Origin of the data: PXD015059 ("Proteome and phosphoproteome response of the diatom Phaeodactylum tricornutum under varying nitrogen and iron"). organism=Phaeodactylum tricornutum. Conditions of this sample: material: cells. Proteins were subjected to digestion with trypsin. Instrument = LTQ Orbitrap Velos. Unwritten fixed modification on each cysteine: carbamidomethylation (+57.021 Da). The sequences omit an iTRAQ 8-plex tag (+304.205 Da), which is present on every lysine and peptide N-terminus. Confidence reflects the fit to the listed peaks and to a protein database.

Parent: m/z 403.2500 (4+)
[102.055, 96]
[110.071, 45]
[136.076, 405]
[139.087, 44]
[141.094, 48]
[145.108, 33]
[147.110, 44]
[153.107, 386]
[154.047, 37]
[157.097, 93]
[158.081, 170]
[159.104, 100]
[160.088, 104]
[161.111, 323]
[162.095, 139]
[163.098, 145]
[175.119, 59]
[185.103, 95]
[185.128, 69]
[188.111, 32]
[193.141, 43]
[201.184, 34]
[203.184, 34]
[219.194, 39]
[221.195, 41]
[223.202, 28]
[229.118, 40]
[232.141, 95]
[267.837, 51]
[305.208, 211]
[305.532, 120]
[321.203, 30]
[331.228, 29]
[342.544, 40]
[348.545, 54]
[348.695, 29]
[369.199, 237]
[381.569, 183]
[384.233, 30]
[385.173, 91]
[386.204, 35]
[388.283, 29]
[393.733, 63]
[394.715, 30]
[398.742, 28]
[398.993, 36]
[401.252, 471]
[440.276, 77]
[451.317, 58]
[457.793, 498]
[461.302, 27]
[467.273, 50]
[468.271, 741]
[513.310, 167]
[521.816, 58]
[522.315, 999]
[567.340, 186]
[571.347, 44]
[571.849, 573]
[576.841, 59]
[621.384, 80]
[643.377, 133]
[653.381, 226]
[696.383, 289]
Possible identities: {"YVEIKHGR": 0.45, "YVELKHGR": 0.45}
Neutral mass: 1608.971 Da
Peak assignments, taking the likeliest candidate: 102.055 E immonium; 110.071 H immonium; 136.076 Y immonium; 175.119 y1; 185.103 y3++; 229.118 int. VE; 232.141 y2; 267.837 y4+++; 305.532 y5+++; 348.545 y6+++; 369.199 y3; 381.569 y7+++; 398.742 p-H2O++++; 398.993 p-NH3++++; 401.252 y4++; 440.276 a1; 457.793 y5++; 468.271 b1; 513.310 y6-H2O++; 522.315 y6++; 567.340 b2; 571.849 y7++; 621.384 b5++; 696.383 b3